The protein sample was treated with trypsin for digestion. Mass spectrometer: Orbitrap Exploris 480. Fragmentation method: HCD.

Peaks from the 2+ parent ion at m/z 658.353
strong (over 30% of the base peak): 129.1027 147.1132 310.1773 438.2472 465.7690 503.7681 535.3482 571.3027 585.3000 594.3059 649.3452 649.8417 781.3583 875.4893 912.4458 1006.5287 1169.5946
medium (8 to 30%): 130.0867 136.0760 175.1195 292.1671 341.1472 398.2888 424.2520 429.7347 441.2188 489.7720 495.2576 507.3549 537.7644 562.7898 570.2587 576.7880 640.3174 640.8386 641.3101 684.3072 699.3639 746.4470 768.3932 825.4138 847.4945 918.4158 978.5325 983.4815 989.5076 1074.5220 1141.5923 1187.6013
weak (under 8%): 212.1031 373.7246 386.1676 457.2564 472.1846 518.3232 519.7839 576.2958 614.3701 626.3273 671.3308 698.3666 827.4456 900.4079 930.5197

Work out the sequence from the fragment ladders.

Since the precursor at m/z 658.353 has charge 2+, its neutral mass is 1314.691 Da.

y series, C-terminal residue first, counted from water plus a proton (19.018):
y1 147.1132: +128.0954 = K
y2 310.1773: +163.0641 = Y
y3 441.2188: +131.0415 = M
y4 570.2587: +129.0399 = E
y5 684.3072: +114.0485 = N
y6 781.3583: +97.0511 = P
y7 918.4158: +137.0575 = H
y8 1074.5220: +156.1062 = R
y9 1187.6013: +113.0793 = L/I
Remaining mass between the last y ion and MH+: 128.10 = K

Reading the b ions from the N-terminus, with a proton (1.007) as the start:
b? 398.2888: +397.2815 = residues not identified by this step
b? 535.3482: +137.0594 = H
b? 746.4470: +211.0988 = a gap, perhaps N + P
b? 875.4893: +129.0423 = E
b? 1006.5287: +131.0394 = M
b? 1169.5946: +163.0659 = Y
(MH+ - H2O) less the final b ion: 128.09 = K

The matched peptide is KIRHPNEMYK, calculated mass 1314.687 Da. These steps cannot tell L from I.

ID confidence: 0.99
Peak identities:
129.1027	y1-H2O
130.0867	y1-NH3
136.0760	imm(Y)
147.1132	y1
212.1031	internal PN
292.1671	y2-H2O
310.1773	y2
341.1472	internal PNE
373.7246	b6^2
398.2888	b3
429.7347	b7-NH3^2
438.2472	b7^2
441.2188	y3
472.1846	internal PNEM
495.2576	b8-NH3^2
503.7681	b8^2
507.3549	a4
518.3232	b4-NH3
535.3482	b4
537.7644	y8^2
570.2587	y4
576.2958	b9-H2O^2
576.7880	b9-NH3^2
585.3000	b9^2
594.3059	y9^2
649.3452	prec-H2O^2
649.8417	prec-NH3^2
684.3072	y5
746.4470	b6
781.3583	y6
847.4945	a7
875.4893	b7
900.4079	y7-H2O
918.4158	y7
978.5325	a8
989.5076	b8-NH3
1006.5287	b8
1074.5220	y8
1141.5923	a9
1169.5946	b9
1187.6013	y9